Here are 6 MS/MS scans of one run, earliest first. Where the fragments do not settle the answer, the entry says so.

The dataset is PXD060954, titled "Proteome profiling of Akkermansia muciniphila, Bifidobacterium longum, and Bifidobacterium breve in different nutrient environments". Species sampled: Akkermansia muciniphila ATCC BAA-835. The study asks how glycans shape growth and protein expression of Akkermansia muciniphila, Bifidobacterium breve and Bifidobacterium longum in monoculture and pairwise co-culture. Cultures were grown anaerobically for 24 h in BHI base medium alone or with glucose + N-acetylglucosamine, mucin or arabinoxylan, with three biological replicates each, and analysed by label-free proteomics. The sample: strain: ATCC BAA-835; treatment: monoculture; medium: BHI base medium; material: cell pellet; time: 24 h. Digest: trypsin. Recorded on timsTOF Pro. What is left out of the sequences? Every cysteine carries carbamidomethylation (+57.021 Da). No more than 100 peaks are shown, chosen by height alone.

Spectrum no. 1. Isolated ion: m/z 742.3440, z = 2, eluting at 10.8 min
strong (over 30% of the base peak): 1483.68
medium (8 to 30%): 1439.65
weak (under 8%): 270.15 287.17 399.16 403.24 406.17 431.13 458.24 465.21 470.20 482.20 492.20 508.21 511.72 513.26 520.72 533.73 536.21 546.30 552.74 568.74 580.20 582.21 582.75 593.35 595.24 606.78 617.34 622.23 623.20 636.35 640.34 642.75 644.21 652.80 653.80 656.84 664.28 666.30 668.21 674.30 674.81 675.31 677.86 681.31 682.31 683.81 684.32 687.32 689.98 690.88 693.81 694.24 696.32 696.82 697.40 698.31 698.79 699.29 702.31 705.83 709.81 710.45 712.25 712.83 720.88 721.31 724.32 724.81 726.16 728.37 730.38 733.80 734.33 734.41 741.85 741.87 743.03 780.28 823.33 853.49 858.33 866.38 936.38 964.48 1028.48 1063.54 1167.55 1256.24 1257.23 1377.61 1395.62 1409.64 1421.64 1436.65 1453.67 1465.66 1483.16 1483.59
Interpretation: not identified

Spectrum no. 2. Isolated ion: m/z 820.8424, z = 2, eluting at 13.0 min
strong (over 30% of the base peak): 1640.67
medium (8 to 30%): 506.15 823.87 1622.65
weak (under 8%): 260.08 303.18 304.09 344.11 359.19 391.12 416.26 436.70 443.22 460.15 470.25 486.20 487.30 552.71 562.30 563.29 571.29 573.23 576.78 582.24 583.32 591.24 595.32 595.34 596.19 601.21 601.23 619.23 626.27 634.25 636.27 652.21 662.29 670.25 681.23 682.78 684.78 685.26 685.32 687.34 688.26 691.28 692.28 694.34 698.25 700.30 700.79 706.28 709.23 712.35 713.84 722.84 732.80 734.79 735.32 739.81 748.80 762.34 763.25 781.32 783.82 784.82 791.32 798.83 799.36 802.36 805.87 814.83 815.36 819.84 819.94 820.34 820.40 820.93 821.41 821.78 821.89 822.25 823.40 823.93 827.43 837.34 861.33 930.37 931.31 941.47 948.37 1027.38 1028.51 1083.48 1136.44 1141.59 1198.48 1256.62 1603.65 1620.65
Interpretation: no reliable match

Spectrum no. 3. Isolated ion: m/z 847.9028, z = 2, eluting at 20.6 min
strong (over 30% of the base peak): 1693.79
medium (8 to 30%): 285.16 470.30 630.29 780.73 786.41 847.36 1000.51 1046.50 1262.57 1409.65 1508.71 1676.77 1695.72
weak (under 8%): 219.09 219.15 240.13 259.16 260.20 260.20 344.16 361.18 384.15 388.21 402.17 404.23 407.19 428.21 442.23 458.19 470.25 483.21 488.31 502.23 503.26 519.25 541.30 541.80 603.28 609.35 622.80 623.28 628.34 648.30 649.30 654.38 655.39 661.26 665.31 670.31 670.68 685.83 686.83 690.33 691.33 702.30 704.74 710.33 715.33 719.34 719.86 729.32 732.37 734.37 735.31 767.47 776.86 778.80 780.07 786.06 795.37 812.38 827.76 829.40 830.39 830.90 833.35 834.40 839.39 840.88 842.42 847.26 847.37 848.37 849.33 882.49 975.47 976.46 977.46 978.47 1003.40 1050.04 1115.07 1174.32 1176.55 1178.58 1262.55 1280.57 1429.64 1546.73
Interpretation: GM(+15.99)EGSELKKAESQER
Confidence: very low
Other possibilities: none in contention
Fragment annotation: y4 at 519.25 | y5 at 648.30 | y6 at 719.34 | b11 at 1176.55 | y4-NH3 at 502.23 | y5-H2O at 630.29 | y6-NH3 at 702.30 | y7-H2O at 829.40 | b8-H2O at 830.39 | b12-H2O++ at 623.28 | parent-NH3++ at 839.39
Likely also present: LAQEVLLDISNEEKEHAGEFLR, charge 3, m/z 847.44; its peaks: b4 at 442.23 | b5 at 541.30 | b6 at 654.38 | b7 at 767.47 | b8 at 882.49

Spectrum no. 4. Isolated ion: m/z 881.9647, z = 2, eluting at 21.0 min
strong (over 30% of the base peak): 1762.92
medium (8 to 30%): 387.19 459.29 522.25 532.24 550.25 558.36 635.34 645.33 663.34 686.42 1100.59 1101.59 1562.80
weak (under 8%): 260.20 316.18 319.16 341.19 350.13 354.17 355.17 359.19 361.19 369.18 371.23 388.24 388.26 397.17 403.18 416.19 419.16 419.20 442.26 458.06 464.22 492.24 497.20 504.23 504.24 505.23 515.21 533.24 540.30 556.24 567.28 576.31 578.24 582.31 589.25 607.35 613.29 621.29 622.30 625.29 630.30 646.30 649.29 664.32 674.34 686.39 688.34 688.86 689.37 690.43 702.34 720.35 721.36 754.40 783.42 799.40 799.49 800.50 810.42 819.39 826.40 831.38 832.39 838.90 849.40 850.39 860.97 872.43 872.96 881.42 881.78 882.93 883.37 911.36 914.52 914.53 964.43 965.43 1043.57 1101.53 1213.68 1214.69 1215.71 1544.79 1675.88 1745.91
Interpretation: none found

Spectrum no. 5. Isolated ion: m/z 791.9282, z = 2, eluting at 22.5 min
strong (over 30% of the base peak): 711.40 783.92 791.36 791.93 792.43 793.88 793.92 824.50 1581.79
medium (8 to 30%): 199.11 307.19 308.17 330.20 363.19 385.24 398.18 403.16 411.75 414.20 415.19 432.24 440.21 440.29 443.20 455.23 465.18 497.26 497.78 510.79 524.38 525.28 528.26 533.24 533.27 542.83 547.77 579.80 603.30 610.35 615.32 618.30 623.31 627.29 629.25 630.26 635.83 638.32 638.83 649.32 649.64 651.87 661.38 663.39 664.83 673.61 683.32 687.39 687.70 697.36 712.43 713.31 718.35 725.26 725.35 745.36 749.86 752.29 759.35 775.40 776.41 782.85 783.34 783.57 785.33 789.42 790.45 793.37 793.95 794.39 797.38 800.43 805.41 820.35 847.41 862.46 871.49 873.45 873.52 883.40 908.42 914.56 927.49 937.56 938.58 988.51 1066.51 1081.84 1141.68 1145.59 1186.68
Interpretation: NPETGFLLPQLTPR
Confidence: low
Other possibilities: none in contention
Fragment annotation: y6 at 711.40 | y7 at 824.50 | y9++ at 542.83 | y10 at 1141.68 | b6-NH3 at 629.25

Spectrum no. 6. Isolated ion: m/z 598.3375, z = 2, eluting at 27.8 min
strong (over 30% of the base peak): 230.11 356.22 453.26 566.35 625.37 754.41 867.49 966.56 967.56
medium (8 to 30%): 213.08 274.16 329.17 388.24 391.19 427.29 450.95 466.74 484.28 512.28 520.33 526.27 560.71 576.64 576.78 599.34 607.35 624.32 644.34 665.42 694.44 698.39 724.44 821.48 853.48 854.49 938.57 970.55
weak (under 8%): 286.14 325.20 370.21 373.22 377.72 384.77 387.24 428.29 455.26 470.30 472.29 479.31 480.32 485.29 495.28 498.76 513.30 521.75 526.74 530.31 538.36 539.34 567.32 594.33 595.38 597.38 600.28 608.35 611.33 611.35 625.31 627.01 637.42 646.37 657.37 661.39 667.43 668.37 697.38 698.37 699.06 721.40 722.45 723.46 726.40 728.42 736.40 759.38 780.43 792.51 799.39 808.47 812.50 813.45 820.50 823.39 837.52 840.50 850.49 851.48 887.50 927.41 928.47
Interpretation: no peptide assigned